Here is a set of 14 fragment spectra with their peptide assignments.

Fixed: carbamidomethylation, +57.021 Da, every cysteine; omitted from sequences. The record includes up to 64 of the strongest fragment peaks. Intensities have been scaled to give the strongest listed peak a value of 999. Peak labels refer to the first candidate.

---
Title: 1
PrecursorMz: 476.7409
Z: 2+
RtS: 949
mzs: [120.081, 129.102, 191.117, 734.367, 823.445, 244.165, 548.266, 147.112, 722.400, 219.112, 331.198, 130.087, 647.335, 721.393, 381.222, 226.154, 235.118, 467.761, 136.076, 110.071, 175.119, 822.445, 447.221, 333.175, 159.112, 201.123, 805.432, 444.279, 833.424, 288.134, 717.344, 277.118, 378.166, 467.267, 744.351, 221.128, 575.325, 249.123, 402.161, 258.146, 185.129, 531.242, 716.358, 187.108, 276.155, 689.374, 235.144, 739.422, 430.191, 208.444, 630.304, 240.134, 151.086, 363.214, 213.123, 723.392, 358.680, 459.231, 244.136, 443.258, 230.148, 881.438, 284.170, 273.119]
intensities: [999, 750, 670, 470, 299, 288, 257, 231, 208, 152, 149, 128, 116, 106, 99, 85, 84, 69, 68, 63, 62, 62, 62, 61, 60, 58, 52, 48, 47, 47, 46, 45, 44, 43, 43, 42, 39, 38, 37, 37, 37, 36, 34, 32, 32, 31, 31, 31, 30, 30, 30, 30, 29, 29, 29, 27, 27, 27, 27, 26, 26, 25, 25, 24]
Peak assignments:
147.112 y1
276.155 y2
333.175 y3
447.221 y4
548.266 y5
647.335 y6
734.367 y7
881.438 y8
219.112 b2
129.102 y1-H2O
130.087 y1-NH3
258.146 y2-H2O
430.191 y4-NH3
531.242 y5-NH3
630.304 y6-NH3
716.358 y7-H2O
717.344 y7-NH3
358.680 y7-H2O^2+
288.134 b3-H2O
191.117 a2
159.112 internal SV-CO
187.108 internal SV
201.123 internal VT
273.119 internal TNG
402.161 internal TNGE
120.081 imm F
Likeliest peptide: AFSVTNGEK
Confidence: confident
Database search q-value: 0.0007

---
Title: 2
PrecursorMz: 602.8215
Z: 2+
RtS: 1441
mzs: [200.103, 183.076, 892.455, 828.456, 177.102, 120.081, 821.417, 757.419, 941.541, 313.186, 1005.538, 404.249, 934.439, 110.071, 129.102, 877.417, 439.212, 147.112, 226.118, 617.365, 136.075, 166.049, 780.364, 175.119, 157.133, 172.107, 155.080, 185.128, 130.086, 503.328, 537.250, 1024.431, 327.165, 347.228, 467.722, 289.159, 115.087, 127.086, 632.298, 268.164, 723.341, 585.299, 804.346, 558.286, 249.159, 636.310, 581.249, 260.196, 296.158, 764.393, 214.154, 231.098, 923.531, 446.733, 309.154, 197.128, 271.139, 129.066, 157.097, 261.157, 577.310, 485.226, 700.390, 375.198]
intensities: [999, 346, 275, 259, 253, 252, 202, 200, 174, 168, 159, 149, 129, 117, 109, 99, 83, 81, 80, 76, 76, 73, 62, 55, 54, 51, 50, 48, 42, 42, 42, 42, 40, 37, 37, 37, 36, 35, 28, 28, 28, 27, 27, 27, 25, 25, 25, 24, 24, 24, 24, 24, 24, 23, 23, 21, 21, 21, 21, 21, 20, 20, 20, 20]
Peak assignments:
147.112 y1
260.196 y2
347.228 y3
404.249 y4
617.365 y6
764.393 y7
821.417 y8
892.455 y9
446.733 y9^2+
1005.538 y10
200.103 b2
313.186 b3
129.102 y1-H2O
130.086 y1-NH3
757.419 y8-CH4SO
828.456 y9-CH4SO
941.541 y10-CH4SO
183.076 b2-NH3
296.158 b3-NH3
172.107 a2
129.066 internal AG
157.097 internal VG
157.133 internal IA-CO
185.128 internal IA
271.139 internal NVG
Likeliest peptide: AQIAGM(+15.99)NVGSLK
Confidence: confident
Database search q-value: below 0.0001

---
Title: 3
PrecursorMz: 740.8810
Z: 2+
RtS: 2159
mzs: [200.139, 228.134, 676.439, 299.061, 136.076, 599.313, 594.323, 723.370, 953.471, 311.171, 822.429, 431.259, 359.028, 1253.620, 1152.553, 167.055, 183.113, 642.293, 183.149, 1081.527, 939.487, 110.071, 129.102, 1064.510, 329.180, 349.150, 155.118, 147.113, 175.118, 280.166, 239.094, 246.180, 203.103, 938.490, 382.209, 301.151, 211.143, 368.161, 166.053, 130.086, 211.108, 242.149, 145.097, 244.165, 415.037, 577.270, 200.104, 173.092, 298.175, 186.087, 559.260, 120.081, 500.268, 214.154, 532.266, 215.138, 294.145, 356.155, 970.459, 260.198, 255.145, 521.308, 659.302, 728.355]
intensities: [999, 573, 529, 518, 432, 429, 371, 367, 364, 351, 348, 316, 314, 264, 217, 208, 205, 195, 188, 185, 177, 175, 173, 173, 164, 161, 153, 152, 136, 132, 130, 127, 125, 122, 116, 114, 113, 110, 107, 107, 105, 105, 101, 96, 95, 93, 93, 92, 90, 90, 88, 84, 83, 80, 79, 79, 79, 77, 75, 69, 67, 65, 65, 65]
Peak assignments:
147.113 y1
246.180 y2
431.259 y4
594.323 y5
723.370 y6
822.429 y7
953.471 y8
1081.527 y9
1152.553 y10
1253.620 y11
228.134 b2
329.180 b3
129.102 y1-H2O
130.086 y1-NH3
1064.510 y9-NH3
532.266 y9-H2O^2+
211.108 b2-NH3
311.171 b3-H2O
382.209 b4-H2O
642.293 b6-NH3
200.139 a2
145.097 internal TA-CO
173.092 internal TA
186.087 internal GQ
215.138 internal LT
301.151 internal TAQ
349.150 internal YGQ
136.076 imm Y
Likeliest peptide: NLTAQMVEYGQVK
Confidence: confident
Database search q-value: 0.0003

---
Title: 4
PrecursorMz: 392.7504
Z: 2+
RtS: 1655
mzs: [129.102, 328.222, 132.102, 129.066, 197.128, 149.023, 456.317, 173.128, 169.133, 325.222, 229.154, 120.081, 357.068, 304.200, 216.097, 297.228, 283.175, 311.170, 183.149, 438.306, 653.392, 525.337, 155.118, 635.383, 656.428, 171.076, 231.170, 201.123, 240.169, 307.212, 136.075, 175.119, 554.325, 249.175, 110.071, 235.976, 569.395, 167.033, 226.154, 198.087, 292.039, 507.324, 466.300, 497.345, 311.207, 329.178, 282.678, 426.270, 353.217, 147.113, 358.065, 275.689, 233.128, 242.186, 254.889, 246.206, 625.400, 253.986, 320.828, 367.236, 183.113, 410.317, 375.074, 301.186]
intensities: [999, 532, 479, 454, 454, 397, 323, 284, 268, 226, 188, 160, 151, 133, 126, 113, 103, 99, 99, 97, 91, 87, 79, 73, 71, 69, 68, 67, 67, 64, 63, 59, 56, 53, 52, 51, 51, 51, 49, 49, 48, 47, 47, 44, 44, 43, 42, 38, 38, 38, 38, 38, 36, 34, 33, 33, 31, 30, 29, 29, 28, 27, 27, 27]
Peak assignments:
132.102 y1
231.170 y2
328.222 y3
456.317 y4
569.395 y5
656.428 y6
129.066 b2
216.097 b3
329.178 b4
554.325 b6
653.392 b7
438.306 y4-H2O
198.087 b3-H2O
311.170 b4-H2O
635.383 b7-H2O
301.186 a4
625.400 a7
325.222 internal KPV
426.270 internal SIKP
Likeliest peptide: GASIKPVI
Confidence: confident
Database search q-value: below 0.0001

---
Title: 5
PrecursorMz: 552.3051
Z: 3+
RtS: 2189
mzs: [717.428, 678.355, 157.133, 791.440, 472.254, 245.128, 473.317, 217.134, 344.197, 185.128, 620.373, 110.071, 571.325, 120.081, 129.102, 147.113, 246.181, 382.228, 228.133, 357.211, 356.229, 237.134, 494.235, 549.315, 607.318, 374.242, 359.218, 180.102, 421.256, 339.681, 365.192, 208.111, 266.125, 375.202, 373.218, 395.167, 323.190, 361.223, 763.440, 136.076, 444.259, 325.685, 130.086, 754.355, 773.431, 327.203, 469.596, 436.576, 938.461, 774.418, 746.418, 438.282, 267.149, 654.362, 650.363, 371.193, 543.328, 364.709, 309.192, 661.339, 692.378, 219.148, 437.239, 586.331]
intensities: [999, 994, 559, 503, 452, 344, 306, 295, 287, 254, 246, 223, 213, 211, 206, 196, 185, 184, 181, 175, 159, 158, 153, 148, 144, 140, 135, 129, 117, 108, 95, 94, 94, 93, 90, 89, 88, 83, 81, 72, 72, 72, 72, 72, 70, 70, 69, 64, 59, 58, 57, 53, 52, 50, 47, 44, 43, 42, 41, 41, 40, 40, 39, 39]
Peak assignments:
147.113 y1
246.181 y2
374.242 y3
620.373 y5
717.428 y6
359.218 y6^2+
185.128 b2
421.256 b4
549.315 b5
678.355 b6
339.681 b6^2+
791.440 b7
129.102 y1-H2O
130.086 y1-NH3
356.229 y3-H2O
357.211 y3-NH3
773.431 b7-H2O
774.418 b7-NH3
157.133 a2
650.363 a6
763.440 a7
217.134 internal PF-CO
228.133 internal VQ
237.134 internal VH
245.128 internal PF
266.125 internal HQ
327.203 internal VQV
344.197 internal PFV
365.192 internal VHQ
371.193 internal QEL
375.202 internal FVQ
395.167 internal HQE
472.254 internal PFVQ
494.235 internal VHQE
571.325 internal PFVQV
110.071 imm H
120.081 imm F
Likeliest peptide: AIVHQELM(+15.99)PFVQVK
Confidence: confident
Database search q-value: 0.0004

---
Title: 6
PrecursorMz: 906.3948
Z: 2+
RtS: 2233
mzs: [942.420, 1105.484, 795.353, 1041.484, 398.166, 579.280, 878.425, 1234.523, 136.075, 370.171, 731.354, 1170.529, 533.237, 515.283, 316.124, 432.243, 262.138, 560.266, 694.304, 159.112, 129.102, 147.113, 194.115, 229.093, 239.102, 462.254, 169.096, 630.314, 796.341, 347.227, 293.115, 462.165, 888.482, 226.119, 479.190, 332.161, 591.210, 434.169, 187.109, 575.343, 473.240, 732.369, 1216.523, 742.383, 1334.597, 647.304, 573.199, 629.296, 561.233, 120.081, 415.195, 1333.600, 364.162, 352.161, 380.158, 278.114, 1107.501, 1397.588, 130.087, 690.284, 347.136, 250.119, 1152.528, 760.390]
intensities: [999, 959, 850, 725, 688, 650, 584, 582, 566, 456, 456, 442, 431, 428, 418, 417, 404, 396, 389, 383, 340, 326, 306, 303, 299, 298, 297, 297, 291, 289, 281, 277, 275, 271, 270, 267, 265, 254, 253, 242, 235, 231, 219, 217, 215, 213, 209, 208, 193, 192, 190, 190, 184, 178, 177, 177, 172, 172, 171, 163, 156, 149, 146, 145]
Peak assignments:
147.113 y1
262.138 y2
432.243 y4
579.280 y5
694.304 y6
795.353 y7
942.420 y8
1105.484 y9
1234.523 y10
1397.588 y11
187.109 b2
415.195 b5
129.102 y1-H2O
130.087 y1-NH3
515.283 y5-CH4SO
731.354 y7-CH4SO
878.425 y8-CH4SO
1041.484 y9-CH4SO
1170.529 y10-CH4SO
1216.523 y10-H2O
169.096 b2-H2O
226.119 b3-H2O
398.166 b5-NH3
561.233 b6-NH3
159.112 a2
229.093 internal GGN
250.119 internal NY-CO
278.114 internal NY
293.115 internal YE
316.124 internal SGGN
120.081 imm F
136.075 imm Y
Likeliest peptide: VSGGNYEYFTDM(+15.99)GLDK
Confidence: confident
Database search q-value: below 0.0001

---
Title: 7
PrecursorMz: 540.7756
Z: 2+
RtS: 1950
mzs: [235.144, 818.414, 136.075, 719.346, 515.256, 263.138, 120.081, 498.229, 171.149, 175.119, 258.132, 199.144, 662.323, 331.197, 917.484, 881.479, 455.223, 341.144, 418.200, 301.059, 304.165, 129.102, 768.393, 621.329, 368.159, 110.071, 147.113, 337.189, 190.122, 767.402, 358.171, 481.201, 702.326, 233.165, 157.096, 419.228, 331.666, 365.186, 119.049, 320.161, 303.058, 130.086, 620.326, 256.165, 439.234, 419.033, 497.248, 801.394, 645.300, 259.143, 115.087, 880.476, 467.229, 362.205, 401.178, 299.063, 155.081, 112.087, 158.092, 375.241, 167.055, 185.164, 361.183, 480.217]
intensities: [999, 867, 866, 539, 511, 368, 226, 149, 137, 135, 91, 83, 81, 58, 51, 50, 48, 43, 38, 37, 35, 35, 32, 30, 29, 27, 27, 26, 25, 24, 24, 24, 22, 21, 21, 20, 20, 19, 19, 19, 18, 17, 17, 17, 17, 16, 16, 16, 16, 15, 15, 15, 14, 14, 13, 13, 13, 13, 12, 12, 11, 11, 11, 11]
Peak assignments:
175.119 y1
304.165 y2
361.183 y3
418.200 y4
515.256 y5
258.132 y5^2+
662.323 y6
331.666 y6^2+
719.346 y7
818.414 y8
917.484 y9
263.138 b2
362.205 b3
419.228 b4
158.092 y1-NH3
401.178 y4-NH3
497.248 y5-H2O
498.229 y5-NH3
645.300 y6-NH3
702.326 y7-NH3
801.394 y8-NH3
235.144 a2
129.102 internal VG-CO
155.081 internal PG
157.096 internal VG
171.149 internal VV-CO
199.144 internal VV
256.165 internal VVG
341.144 internal PGGE
112.087 imm R-NH3
120.081 imm F
136.075 imm Y
Likeliest peptide: YVVGFPGGER
Confidence: confident
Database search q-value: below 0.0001

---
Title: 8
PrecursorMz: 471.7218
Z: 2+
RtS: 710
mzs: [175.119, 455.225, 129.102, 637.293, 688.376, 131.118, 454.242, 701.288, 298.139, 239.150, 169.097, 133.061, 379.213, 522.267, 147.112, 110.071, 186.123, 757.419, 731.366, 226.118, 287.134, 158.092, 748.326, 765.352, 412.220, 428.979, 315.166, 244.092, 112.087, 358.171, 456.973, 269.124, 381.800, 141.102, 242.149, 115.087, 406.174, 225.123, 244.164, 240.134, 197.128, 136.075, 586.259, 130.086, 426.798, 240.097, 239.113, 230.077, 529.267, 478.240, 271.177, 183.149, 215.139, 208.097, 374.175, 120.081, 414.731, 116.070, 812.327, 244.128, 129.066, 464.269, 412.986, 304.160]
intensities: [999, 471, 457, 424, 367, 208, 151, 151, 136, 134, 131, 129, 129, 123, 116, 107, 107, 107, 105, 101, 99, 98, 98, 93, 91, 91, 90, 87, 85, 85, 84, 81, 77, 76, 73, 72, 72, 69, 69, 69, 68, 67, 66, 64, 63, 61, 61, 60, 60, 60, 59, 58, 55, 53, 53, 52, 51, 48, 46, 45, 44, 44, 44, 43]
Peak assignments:
175.119 y1
586.259 y4
701.288 y5
242.149 b2
158.092 y1-NH3
522.267 y4-CH4SO
637.293 y5-CH4SO
765.352 y6-CH4SO
812.327 y6-NH3
406.174 y6-H2O^2+
225.123 b2-NH3
112.087 imm R-NH3
136.075 imm Y
Likeliest peptide: LQDTYM(+15.99)R
Confidence: probable
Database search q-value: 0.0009

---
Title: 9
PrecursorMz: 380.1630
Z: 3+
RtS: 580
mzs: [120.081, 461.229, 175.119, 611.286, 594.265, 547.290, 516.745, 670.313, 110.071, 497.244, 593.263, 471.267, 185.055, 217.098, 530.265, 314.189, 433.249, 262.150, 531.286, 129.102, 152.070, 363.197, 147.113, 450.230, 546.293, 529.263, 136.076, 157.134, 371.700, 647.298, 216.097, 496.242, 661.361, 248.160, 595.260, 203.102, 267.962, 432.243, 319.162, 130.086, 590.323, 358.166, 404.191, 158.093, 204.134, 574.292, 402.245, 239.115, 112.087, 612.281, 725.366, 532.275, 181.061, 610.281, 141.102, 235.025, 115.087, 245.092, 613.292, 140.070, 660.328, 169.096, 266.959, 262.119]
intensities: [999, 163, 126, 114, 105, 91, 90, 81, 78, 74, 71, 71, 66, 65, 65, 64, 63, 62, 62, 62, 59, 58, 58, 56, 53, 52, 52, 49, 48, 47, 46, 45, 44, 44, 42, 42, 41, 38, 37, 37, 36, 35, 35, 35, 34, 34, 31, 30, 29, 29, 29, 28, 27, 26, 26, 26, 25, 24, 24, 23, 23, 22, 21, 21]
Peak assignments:
175.119 y1
262.150 y2
363.197 y3
450.230 y4
613.292 y5
670.313 y6
404.191 y7^2+
158.093 y1-NH3
110.071 imm H
112.087 imm R-NH3
136.076 imm Y
Likeliest peptide: DDTHGYSTSR
Confidence: probable
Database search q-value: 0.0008

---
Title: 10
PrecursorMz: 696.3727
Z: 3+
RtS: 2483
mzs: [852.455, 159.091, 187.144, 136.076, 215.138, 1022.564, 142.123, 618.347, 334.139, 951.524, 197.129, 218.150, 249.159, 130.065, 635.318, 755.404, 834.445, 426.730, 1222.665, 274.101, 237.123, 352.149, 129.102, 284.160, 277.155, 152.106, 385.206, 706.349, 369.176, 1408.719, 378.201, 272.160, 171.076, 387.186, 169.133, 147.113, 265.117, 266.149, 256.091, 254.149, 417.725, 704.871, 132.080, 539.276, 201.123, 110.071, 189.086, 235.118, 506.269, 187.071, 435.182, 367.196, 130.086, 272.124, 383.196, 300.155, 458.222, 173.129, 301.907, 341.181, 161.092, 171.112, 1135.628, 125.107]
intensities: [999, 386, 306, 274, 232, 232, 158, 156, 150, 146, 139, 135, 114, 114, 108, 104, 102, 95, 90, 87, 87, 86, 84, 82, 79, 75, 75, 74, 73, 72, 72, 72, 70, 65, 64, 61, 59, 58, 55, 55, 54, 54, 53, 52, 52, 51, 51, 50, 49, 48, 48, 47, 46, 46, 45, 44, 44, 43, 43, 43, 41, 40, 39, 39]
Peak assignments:
147.113 y1
218.150 y2
618.347 y6
755.404 y7
378.201 y7^2+
852.455 y8
426.730 y8^2+
951.524 y9
1022.564 y10
1135.628 y11
1222.665 y12
1408.719 y14
704.871 y14^2+
215.138 b2
129.102 y1-H2O
130.086 y1-NH3
201.123 y2-NH3
272.160 y5-H2O^2+
834.445 y8-H2O
417.725 y8-H2O^2+
197.129 b2-H2O
284.160 b3-H2O
385.206 b4-H2O
187.144 a2
161.092 internal TS-CO
171.076 internal TS-H2O
171.112 internal LG
187.071 internal GE
189.086 internal TS
235.118 internal PH
237.123 internal TY-CO
249.159 internal YL-CO
256.091 internal GES-H2O
265.117 internal TY
274.101 internal GES
277.155 internal YL
300.155 internal LGE
334.139 internal STY-H2O
352.149 internal STY
387.186 internal LGES
506.269 internal PHGTI
110.071 imm H
136.076 imm Y
Likeliest peptide: LTSTYLGESIAVPHGTIEAK
Confidence: confident
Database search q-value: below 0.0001

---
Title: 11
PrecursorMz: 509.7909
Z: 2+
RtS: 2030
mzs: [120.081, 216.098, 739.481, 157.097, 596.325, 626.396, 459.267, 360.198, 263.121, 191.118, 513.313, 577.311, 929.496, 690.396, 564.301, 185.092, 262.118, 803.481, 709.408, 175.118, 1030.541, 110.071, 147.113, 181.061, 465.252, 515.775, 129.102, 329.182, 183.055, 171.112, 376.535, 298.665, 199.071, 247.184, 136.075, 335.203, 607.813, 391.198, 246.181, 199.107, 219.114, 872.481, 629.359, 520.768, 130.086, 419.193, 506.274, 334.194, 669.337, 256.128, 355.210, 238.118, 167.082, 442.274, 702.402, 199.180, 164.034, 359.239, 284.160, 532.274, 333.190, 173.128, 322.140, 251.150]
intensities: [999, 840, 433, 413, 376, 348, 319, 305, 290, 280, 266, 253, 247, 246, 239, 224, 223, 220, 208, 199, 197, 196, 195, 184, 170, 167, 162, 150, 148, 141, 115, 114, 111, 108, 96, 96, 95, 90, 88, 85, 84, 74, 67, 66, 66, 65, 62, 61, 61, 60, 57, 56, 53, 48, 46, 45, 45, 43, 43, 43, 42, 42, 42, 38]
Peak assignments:
175.118 y1
359.239 y3
506.274 y4
577.311 y5
690.396 y6
803.481 y7
216.098 b2
329.182 b3
442.274 y4-CH4SO
513.313 y5-CH4SO
626.396 y6-CH4SO
739.481 y7-CH4SO
199.071 b2-NH3
Likeliest peptide: SQLLAM(+15.99)IAR
Confidence: confident
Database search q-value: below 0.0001

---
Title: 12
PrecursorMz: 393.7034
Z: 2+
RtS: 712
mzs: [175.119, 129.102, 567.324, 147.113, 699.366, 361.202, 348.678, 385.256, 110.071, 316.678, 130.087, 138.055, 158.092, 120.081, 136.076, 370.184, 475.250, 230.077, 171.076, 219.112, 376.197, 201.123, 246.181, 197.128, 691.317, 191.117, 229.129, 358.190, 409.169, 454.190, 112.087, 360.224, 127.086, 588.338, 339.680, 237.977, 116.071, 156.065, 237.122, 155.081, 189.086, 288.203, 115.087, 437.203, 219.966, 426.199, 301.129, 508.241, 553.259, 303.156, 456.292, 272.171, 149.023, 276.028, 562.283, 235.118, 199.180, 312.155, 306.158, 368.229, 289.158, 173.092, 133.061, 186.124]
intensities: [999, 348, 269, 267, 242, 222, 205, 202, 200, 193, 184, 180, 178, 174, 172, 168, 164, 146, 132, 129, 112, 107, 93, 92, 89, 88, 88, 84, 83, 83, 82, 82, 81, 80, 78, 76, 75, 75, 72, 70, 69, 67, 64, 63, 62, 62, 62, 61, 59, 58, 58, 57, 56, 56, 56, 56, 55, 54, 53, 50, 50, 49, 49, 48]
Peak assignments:
147.113 y1
246.181 y2
360.224 y3
475.250 y4
588.338 y5
312.155 b3
129.102 y1-H2O
130.087 y1-NH3
409.169 b4-H2O
171.076 a2
Likeliest peptide: (-17.03)-QSLDNVK
Confidence: probable
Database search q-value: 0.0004

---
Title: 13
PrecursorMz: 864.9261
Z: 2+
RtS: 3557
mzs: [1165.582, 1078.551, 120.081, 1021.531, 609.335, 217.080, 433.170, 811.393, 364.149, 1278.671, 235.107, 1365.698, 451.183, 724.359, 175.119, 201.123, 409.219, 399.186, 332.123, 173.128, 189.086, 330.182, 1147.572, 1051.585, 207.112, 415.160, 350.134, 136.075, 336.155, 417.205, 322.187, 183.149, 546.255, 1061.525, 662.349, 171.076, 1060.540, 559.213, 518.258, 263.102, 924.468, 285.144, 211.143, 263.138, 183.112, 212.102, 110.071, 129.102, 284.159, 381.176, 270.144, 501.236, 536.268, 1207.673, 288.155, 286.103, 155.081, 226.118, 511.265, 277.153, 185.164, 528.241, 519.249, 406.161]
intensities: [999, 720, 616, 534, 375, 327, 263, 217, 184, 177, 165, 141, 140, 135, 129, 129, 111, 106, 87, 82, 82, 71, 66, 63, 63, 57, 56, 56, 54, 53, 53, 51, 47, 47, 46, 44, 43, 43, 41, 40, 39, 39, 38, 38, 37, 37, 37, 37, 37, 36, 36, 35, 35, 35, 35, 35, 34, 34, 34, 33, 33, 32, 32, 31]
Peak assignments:
175.119 y1
322.187 y2
409.219 y3
609.335 y5
724.359 y6
811.393 y7
924.468 y8
1021.531 y9
511.265 y9^2+
1078.551 y10
1165.582 y11
1278.671 y12
1365.698 y13
217.080 b2
364.149 b3
451.183 b4
1060.540 y10-H2O
1061.525 y10-NH3
1147.572 y11-H2O
433.170 b4-H2O
546.255 b5-H2O
189.086 a2
336.155 a3
155.081 internal GP
173.128 internal SL-CO
183.112 internal SL-H2O
183.149 internal PL-CO
201.123 internal SL
207.112 internal FS-CO
211.143 internal PL
235.107 internal FS
263.102 internal DF
270.144 internal SLS-H2O
288.155 internal SLS
332.123 internal DFS-H2O
350.134 internal DFS
120.081 imm F
Likeliest peptide: TDFSLSGPLSDSLSFR
Confidence: confident
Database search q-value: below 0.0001

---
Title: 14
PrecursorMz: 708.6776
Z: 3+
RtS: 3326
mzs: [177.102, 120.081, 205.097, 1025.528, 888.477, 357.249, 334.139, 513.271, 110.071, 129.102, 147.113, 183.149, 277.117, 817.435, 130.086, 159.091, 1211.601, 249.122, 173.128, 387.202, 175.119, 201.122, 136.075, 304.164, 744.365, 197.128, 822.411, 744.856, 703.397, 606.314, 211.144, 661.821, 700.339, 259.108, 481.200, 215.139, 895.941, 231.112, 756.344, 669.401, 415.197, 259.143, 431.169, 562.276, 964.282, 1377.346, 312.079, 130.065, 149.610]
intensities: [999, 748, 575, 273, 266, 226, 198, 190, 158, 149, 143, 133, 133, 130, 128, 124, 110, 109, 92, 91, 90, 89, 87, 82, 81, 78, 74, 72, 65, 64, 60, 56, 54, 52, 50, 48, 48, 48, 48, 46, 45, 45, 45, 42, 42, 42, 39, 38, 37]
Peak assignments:
147.113 y1
357.249 y3
703.397 y7
817.435 y8
888.477 y9
1025.528 y10
513.271 y10^2+
606.314 y11^2+
744.365 y13^2+
822.411 y15^2+
895.941 y16^2+
205.097 b2
334.139 b3
129.102 y1-H2O
130.086 y1-NH3
661.821 y12-H2O^2+
177.102 a2
183.149 internal PI-CO
211.144 internal PI
249.122 internal FE-CO
259.108 internal FE-H2O
277.117 internal FE
304.164 internal FGV
110.071 imm H
120.081 imm F
159.091 imm W
Likeliest peptide: GFEFGVFEWHANGTSTPIK
Confidence: confident
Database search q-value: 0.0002

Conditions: Digest: trypsin. Fragmentation was carried out by HCD, with Q Exactive as the instrument.